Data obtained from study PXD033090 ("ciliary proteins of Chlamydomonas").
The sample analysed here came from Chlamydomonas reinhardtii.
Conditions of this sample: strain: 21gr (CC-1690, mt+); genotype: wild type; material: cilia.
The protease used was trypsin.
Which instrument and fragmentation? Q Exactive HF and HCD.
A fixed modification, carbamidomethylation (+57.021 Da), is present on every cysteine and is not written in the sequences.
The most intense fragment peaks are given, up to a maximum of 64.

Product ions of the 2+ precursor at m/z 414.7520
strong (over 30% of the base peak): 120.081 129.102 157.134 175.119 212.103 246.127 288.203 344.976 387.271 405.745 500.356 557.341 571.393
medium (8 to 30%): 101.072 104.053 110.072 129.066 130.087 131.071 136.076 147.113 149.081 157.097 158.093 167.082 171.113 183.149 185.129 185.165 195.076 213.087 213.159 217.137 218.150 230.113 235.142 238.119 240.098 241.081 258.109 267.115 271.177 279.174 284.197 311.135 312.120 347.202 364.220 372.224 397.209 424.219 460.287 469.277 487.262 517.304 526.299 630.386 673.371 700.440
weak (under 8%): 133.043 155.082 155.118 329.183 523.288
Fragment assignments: y3 (387.271), y1 (175.119), y5 (571.393), parent-H2O^2 (405.745), y4 (500.356), y2 (288.203), b2-H2O (240.098), b2-NH3 (241.081), a2 (230.113), y2-NH3 (271.177), y1-NH3 (158.093), y6 (700.440), b4-H2O (424.219), b3-H2O (311.135), a1 (101.072), b2 (258.109), b3-NH3 (312.120), internal-AIV (284.197), b5-H2O (523.288)
Possible sequences:
1. QEAIVLR - high
Modified residues: none; Chemical formula: C36H65N11O11; Calculated mass: 827.4865 Da; Error: +3.6 ppm; Share of listed intensity explained: 40%; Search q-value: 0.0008; Precursor neutral mass: 827.489 Da; Order taken from the database: none